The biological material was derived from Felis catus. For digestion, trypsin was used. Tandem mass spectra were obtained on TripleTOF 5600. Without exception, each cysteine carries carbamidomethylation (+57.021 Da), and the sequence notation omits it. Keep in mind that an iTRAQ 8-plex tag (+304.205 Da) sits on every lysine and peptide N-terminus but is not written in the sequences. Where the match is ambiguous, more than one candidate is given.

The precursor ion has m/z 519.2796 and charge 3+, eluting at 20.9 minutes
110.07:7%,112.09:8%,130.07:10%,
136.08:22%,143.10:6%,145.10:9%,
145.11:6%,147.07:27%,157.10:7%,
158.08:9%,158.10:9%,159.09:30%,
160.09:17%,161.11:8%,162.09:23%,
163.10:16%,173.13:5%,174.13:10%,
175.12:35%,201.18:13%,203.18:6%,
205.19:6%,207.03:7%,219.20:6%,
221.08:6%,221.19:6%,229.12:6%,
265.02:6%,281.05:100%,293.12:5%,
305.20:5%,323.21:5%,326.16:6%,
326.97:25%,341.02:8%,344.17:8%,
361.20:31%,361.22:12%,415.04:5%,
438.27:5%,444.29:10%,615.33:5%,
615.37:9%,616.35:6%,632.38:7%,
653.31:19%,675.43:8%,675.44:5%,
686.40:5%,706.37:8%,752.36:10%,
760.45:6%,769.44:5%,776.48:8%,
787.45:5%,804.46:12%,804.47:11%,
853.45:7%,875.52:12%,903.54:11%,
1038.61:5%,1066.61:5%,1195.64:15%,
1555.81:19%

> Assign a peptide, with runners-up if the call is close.
RGNATVYEWR
Posterior probability: 0.99

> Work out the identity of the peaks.
- y1, 175.12
- y2, 361.20
- W immonium, 159.09
- Y immonium, 136.08
- y4, 653.31
- b8, 1195.64
- b5, 804.47
- b6, 903.54
- y5, 752.36
- b3-NH3, 615.37
- y2-NH3, 344.17
- R-NH3 immonium, 112.09
- a5, 776.48
- b3, 632.38
- b7, 1066.61
- b5-NH3, 787.45
- b4-NH3, 686.40
- a7, 1038.61

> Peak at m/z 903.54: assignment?
Peak m/z 903.54 -> b6: the first 6 residues (RGNATV), charge 1+.

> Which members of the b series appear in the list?
b3, b5, b6, b7 and b8.

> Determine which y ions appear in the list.
y1, y2, y4 and y5.